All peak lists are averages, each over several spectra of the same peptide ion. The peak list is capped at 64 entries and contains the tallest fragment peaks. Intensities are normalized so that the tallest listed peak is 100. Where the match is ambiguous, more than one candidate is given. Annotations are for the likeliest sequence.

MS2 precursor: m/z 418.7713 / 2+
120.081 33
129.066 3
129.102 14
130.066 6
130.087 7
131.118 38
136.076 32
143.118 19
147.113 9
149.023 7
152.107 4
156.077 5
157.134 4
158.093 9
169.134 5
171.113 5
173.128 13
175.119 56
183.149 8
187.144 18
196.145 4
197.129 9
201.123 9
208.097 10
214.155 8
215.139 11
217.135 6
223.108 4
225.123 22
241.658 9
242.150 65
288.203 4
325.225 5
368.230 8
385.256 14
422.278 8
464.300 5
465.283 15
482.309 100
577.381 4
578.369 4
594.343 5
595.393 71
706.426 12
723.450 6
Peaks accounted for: 175.119 -> y1 +R; 288.203 -> y2 +L; 385.256 -> y3 +P; 482.309 -> y4 +P; 241.658 -> y4^2; 595.393 -> y5 +L; 723.450 -> y6 +Q; 242.150 -> b2 +LQ; 158.093 -> y1-NH3; 368.230 -> y3-NH3; 464.300 -> y4-H2O; 465.283 -> y4-NH3; 578.369 -> y5-NH3; 706.426 -> y6-NH3; 225.123 -> b2-NH3; 214.155 -> a2
Ranked matches:
- LQLPPLR: 99%
PTMs: none; Chemical formula: C39H69N11O9; Intensity explained: 57%; Source protein: Propionate catabolism operon regulatory protein (prpR, P77743); Position in protein: 393-399; Organism: Escherichia coli

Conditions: Organism: Escherichia coli. Which fragmentation method? HCD.